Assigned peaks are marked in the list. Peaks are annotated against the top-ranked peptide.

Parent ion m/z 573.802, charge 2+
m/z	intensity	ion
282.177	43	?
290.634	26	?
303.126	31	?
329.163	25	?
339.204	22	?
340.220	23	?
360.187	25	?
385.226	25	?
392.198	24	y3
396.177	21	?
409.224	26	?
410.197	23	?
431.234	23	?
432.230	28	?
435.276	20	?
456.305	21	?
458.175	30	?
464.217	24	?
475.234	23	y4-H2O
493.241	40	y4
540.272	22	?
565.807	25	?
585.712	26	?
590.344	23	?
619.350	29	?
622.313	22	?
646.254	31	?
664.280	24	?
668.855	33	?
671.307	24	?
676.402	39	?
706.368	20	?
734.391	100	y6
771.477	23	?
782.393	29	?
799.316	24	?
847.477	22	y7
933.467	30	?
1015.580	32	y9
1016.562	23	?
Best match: MPAIIQTMNK - high, 99%
Theoretical neutral mass: 1145.5937 Da | Intensity explained: 21% | Cleavages seen: 5 of 9 | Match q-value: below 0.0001 | Protein's organism: Schizosaccharomyces pombe | Neutral mass: 1145.589 Da | Order not fixed by the main ion series: P2-A3, I5-Q6, M8-K10

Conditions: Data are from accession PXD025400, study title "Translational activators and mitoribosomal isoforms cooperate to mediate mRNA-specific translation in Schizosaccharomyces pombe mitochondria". This one is from Schizosaccharomyces pombe 927. Proteins were digested with trypsin. The instrument in this experiment was timsTOF Pro.